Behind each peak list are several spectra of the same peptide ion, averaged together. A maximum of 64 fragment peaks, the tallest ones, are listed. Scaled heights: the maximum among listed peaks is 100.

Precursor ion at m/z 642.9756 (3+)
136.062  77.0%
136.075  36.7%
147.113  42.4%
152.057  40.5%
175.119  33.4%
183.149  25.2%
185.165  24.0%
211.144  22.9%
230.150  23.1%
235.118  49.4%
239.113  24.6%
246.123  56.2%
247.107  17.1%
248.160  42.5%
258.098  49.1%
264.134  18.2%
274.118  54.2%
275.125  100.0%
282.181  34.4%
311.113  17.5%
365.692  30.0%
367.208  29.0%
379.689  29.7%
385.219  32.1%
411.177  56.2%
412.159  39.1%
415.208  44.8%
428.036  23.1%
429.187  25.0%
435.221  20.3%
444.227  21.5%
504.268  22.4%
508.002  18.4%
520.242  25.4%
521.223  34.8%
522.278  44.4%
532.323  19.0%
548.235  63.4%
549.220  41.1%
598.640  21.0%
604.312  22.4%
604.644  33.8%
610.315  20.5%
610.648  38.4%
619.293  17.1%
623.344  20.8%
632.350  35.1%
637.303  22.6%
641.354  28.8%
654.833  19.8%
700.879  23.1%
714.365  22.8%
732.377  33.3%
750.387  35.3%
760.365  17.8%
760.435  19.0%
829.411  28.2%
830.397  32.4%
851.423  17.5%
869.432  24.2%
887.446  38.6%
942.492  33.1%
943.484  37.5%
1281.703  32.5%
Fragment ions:
ion	m/z
y1	147.113
y2	248.160
y3	385.219
y4	522.278
y5	637.303
y6	750.387
y7	887.446
y7^2	444.227
y11	1281.703
y11^2	641.354
b3	429.187
y2-H2O	230.150
y3-H2O	367.208
y4-H2O	504.268
y5-H2O	619.293
y6-H2O	732.377
y7-H2O	869.432
y7-H2O^2	435.221
y11-H2O^2	632.350
b2-H2O	274.118
b3-H2O	411.177
b3-NH3	412.159
a2	264.134
p-H3PO4^3	610.315
int PLA	282.181
int PLAIH	532.323
immonium Y	136.075
p-H3PO4^3 iso1	610.648
First choice: QYHH[Phospho]PLAIHLDHHTK [very strong, 99%]
Chemical formula: C84H124N27O24P
Intensity explained: 43%
Bond coverage: 9 of 14
Protein: D-tagatose-1,6-bisphosphate aldolase subunit GatY (gatY, P0C8J6)

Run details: The material is from Escherichia coli. Dissociation method: HCD.